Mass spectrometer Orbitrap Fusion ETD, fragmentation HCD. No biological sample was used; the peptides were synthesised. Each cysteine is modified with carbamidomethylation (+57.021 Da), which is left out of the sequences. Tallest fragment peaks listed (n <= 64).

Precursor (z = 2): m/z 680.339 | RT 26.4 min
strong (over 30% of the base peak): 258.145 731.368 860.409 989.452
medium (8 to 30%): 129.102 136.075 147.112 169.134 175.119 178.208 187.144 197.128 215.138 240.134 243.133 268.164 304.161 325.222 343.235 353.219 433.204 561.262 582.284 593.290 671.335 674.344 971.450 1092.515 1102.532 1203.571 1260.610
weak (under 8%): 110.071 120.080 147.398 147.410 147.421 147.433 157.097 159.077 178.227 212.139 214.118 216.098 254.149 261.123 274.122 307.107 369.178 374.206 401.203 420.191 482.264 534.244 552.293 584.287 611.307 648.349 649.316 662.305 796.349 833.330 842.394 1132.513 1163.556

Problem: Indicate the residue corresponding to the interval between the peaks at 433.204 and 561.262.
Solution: A residue mass of 128.059, that of glutamine (Q), matches the observed gap of 128.058.

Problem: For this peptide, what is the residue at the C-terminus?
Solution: Arginine, symbol R.

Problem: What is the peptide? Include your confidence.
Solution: VGTLEEGIQEER
Est. probability: 0.99

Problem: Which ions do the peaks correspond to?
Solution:
  129.10 a2
  157.10 b2
  159.08 int(GT)
  175.12 y1
  187.14 int(TL-CO)
  197.13 int(TL-H2O)
  215.14 int(TL)
  240.13 b3-H2O
  243.13 int(LE)
  258.15 b3
  304.16 y2
  353.22 b4-H2O
  401.20 int(GTLE)
  433.20 y3
  482.26 b5-H2O
  561.26 y4
  593.29 y10-H2O(2+)
  611.31 b6-H2O
  671.34 precursor-H2O(2+)
  674.34 y5
  731.37 y6
  842.39 y7-H2O
  860.41 y7
  971.45 y8-H2O
  989.45 y8
  1102.53 y9
  1260.61 y11

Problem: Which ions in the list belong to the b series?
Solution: b2 and b3.

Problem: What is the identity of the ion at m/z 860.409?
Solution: The identity of the m/z 860.409 peak is y7: the last 7 residues (EGIQEER), charge 1+.

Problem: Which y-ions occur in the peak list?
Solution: y1, y2, y3, y4, y5, y6, y7, y8, y9 and y11.